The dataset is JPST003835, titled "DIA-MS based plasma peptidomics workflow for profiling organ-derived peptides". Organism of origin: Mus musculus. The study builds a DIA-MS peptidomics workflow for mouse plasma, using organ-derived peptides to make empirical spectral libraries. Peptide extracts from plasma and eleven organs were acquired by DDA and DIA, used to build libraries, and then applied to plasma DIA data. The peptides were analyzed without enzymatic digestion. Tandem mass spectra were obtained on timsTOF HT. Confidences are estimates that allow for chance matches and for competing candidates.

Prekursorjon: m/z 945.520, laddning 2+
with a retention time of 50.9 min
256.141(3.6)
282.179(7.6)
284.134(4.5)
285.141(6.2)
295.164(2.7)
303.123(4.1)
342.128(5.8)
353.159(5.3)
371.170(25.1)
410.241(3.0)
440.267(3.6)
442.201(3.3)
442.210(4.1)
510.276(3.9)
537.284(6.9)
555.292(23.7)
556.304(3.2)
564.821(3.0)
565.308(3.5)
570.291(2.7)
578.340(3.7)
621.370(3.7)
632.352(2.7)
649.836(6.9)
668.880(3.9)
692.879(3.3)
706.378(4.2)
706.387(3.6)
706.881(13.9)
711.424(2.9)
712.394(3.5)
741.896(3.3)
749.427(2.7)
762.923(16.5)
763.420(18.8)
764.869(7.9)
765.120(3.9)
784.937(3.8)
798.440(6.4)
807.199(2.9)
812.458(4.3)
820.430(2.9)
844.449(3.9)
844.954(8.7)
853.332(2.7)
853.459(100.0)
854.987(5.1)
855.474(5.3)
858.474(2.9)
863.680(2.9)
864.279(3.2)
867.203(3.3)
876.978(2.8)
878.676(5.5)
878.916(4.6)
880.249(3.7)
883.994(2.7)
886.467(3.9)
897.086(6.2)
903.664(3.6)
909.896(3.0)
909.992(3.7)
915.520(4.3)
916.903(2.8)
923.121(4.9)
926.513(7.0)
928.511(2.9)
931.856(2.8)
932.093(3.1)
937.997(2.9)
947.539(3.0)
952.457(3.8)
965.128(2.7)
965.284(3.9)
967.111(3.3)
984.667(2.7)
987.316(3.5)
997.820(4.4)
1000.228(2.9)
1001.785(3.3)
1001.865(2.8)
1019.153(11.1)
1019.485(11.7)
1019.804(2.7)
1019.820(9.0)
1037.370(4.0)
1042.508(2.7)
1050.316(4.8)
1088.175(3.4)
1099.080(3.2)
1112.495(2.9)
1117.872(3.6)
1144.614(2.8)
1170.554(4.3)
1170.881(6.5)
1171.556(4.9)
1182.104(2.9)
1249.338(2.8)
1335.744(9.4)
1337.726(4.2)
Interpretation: ALPWSPAQINTRFLLY - 99%
PTMs: none
Chemical formula: C91H136N22O22
Monoisotopic mass: 1889.0200 Da
Share of listed intensity explained: 39%
Backbone bonds with an ion: 10 of 15
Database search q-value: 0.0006
Observed mass: 1889.025 Da
Residues whose order the peaks leave open: W4-S5, P6-I9, R12-F13
Fragment assignments: 282.179 -> b(3); 295.164 -> y(2); 353.159 -> int PWS-H2O; 371.170 -> int PWS; 410.241 -> int PAQI; 442.210 -> int WSPA; 537.284 -> b(5)-H2O; 555.292 -> b(5); 711.424 -> y(5); 741.896 -> b(13)(2+); 798.440 -> b(14)(2+); 812.458 -> y(6); 844.449 -> y(14)-H2O(2+); 844.954 -> y(14)-NH3(2+); 853.459 -> y(14)(2+); 854.987 -> b(15)(2+); 909.992 -> y(15)(2+); 926.513 -> y(7); 1335.744 -> y(11)